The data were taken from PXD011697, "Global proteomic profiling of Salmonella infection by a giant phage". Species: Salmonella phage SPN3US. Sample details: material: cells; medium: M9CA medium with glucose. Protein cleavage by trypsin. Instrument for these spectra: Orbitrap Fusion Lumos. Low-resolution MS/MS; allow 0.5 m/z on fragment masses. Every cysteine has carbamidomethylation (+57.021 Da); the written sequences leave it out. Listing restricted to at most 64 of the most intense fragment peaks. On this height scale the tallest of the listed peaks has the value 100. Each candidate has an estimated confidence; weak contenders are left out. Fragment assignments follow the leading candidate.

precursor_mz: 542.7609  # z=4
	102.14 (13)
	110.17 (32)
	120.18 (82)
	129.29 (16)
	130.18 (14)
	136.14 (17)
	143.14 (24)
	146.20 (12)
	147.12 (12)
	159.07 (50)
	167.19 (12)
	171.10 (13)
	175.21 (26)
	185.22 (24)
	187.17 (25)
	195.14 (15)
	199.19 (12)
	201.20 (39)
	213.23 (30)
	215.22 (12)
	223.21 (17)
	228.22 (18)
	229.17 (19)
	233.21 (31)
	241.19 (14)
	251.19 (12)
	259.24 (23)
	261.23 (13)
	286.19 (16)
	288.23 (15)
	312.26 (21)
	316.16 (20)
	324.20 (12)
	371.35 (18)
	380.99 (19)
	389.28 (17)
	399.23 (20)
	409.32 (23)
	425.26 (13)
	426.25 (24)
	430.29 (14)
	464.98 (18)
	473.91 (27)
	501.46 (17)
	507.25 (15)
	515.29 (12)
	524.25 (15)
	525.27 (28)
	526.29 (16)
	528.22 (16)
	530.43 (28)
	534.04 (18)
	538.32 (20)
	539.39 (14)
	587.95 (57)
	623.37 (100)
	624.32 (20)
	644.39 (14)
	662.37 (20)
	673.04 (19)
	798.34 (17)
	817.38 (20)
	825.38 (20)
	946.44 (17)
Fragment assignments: {"175.21": "y(1)", "389.28": "y(3)", "623.37": "y(5)", "817.38": "y(7)", "946.44": "y(8)", "473.91": "y(8)^2+", "530.43": "y(9)^2+", "587.95": "y(10)^2+", "644.39": "y(11)^2+", "673.04": "y(12)^2+", "213.23": "b(2)-18", "399.23": "b(3)-18", "528.22": "b(4)-18", "102.14": "a(1)", "538.32": "precursor-18^4+", "110.17": "imm(H)", "120.18": "imm(F)", "159.07": "imm(W)", "624.32": "y(5) isotope"}
Proposed sequence: ETWEMFGIDIEGHPHLTR [very strong, 99%]
Modifications: none
Chemical formula: C97H142N26O29S
Precursor mass error: -0.5 ppm
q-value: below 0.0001
Order taken from the database: E1-F6, G12-H13, P14-H15, L16-T17